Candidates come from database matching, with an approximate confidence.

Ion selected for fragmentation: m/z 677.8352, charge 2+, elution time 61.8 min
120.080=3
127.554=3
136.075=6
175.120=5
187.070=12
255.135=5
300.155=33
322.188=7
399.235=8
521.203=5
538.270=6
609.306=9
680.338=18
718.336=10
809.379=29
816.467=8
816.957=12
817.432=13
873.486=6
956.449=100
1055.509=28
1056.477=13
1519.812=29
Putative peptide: DALVFEAASEFR [99%]
Modifications: none | Chemical formula: C61H91N15O20 | Mass error: -0.5 ppm | Explained intensity: 68% | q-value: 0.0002 | Protein match: Proteasome subunit beta (Prosbeta1, Q95SA6) | Observed mass: 1353.656 Da
Fragment matches:
| m/z | ion |
|---|---|
| 175.120 | y1 |
| 322.188 | y2 |
| 538.270 | y4 |
| 609.306 | y5 |
| 680.338 | y6 |
| 809.379 | y7 |
| 956.449 | y8 |
| 1055.509 | y9 |
| 187.070 | b2 |
| 300.155 | b3 |
| 120.080 | F immonium |

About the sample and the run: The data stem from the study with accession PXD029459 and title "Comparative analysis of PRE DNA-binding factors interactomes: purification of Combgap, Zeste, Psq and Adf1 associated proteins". The sample was taken from Drosophila melanogaster. Sample conditions: strain: S2 cells; material: nuclear extract; extract: immunoprecipitation eluate. Proteolysis: trypsin. The instrument was Orbitrap Fusion Lumos.